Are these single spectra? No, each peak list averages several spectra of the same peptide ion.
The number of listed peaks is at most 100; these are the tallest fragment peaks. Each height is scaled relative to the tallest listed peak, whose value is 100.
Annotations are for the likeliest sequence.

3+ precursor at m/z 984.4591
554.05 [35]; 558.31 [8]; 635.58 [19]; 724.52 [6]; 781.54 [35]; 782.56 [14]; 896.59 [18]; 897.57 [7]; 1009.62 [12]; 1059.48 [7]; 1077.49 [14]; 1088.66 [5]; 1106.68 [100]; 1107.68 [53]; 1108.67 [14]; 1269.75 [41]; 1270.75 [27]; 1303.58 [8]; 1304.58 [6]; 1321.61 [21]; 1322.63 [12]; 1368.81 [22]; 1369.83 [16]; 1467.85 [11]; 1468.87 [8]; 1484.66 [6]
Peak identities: {"1106.68": "y10", "1107.68": "y10 isotope", "1269.75": "y11", "781.54": "y7", "554.05": "y10(2+)", "1270.75": "y11 isotope", "1368.81": "y12", "1321.61": "b14", "635.58": "y11(2+)", "896.59": "y8", "1369.83": "y12 isotope", "1077.49": "b12", "782.56": "y7 isotope", "1009.62": "y9", "1322.63": "b14 isotope", "1467.85": "y13", "1303.58": "b14-H2O", "1468.87": "y13 isotope", "558.31": "b6-H2O", "1059.48": "b12-H2O", "897.57": "y8 isotope", "1484.66": "b15", "724.52": "y6", "1088.66": "y10-H2O"}
Call: C[Carbamidomethyl]GSN[Deamidated]GVGQSDGGPFYVVYPLDGLDHIAR, 80%; else C[Carbamidomethyl]GSNGVGQ[Deamidated]SDGGPFYVVYPLDGLDHIAR, 10%

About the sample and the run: Sample source (organism): Zea mays. The fragmentation method was HCD. Fragment masses are of low resolution, good to about 0.5 m/z.